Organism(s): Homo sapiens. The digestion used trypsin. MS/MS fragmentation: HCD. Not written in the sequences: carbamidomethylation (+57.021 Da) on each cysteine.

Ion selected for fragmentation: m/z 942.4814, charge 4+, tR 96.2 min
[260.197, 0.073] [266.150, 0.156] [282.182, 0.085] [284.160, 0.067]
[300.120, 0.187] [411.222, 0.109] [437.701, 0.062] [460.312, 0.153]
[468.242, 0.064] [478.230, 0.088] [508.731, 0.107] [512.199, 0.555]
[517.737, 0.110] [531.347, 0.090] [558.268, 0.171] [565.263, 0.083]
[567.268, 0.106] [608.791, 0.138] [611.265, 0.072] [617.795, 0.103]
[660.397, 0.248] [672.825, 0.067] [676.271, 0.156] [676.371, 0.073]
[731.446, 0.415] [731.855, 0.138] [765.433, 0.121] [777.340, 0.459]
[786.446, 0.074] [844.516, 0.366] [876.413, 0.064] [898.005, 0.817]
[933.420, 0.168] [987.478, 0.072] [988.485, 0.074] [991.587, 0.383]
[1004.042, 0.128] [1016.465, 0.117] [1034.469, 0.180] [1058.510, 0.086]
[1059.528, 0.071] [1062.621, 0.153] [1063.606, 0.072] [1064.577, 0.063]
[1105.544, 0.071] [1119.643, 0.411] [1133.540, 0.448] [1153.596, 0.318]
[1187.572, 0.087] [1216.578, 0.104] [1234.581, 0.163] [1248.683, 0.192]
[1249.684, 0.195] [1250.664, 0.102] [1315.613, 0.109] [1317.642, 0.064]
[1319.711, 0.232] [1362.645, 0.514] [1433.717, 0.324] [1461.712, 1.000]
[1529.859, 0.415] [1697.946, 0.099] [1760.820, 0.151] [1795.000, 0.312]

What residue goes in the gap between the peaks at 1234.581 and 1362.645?
That is a gap of 128.064, so it matches glutamine (Q) (residue mass 128.059).

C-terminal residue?
K, that is, lysine.

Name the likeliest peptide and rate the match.
(carb)-TSCGNITRTVTQVPSDPDPPAPLAEGAFLAEASLLK, 0.99

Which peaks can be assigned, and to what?
260.20 is y2 +LK | 460.31 is y4 +SL | 531.35 is y5 +A | 660.40 is y6 +E | 844.52 is y8 +LA | 991.59 is y9 +F | 1062.62 is y10 +A | 1119.64 is y11 +G | 1248.68 is y12 +E | 1319.71 is y13 +A | 1529.86 is y15 +PL | 765.43 is y15++ | 1697.95 is y17 +PA | 1795.00 is y18 +P | 898.01 is y18++ | 1004.04 is y20++ +PD | 1153.60 is y23++ +PSD | 676.27 is b6 | 933.42 is b8 +TR | 1034.47 is b9 +T | 517.74 is b9++ | 1133.54 is b10 +V | 567.27 is b10++ | 1234.58 is b11 +T | 617.80 is b11++ | 1362.65 is b12 +Q | 1461.71 is b13 +V | 1760.82 is b16 +PSD | 1016.47 is b9-H2O | 508.73 is b9-H2O++ | 558.27 is b10-H2O++ | 1216.58 is b11-H2O | 608.79 is b11-H2O++ | 672.83 is b12-H2O++ | 1105.54 is a10 | 1433.72 is a13 | 266.15 is internal PPA | 282.18 is internal APL | 284.16 is internal VPS | 300.12 is internal PSD | 411.22 is internal PLAE | 468.24 is internal PLAEG | 478.23 is internal PDPPA | 512.20 is internal PSDPD | 1249.68 is y12 13C